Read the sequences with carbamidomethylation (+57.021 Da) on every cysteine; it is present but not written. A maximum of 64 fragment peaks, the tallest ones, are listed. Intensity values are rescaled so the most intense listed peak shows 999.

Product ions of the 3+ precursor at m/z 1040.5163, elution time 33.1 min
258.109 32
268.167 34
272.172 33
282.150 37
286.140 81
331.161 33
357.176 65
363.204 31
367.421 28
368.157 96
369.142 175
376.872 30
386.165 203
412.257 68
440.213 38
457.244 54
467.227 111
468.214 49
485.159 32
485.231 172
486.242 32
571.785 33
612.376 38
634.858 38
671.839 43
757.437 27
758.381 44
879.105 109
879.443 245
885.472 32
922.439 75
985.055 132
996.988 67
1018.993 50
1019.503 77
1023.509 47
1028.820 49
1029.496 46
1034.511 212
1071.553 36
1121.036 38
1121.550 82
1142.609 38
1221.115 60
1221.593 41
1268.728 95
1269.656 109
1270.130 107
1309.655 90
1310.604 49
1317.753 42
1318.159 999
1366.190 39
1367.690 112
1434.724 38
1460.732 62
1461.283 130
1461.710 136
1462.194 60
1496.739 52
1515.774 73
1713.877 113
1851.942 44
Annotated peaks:
| m/z | ion |
|---|---|
| 272.172 | y2 +PR |
| 612.376 | y6 |
| 885.472 | y9 +EGS |
| 1071.553 | y10 +W |
| 1142.609 | y11 +A |
| 1515.774 | y14 +PEF |
| 758.381 | y14++ |
| 1713.877 | y16 +PT |
| 1121.036 | y20++ |
| 1221.115 | y22++ +SI |
| 1318.159 | y24++ +PP |
| 1367.690 | y25++ +V |
| 1460.732 | y27++ +GE |
| 386.165 | b4 |
| 485.231 | b5 +V |
| 879.443 | b9 |
| 1309.655 | y24-NH3++ |
| 368.157 | b4-H2O |
| 369.142 | b4-NH3 |
| 467.227 | b5-H2O |
| 468.214 | b5-NH3 |
| 457.244 | a5 |
| 1034.511 | prec-H2O+++ |
| 258.109 | int. AGE |
| 268.167 | int. AVP |
| 286.140 | int. GEV |
| 357.176 | int. AGEV |
Call: QAGEVPPSINFEHPTPEFAWEGSGLAVPR (90%)
Modifications: none | Precursor mass error: +3.9 ppm | Protein: Polyketide synthase type I (MXAN_4300, Q1D4E8) | Protein positions: 402-430 | Peptide ends: one end was not made by the enzyme

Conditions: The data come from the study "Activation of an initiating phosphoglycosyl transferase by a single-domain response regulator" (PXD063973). The specimen is from Myxococcus xanthus DK 1622. Conditions of this sample: strain: DK1622 background; material: cells. The proteins were cleaved with trypsin. Tandem mass spectra were obtained on Orbitrap Exploris 480 by means of HCD fragmentation.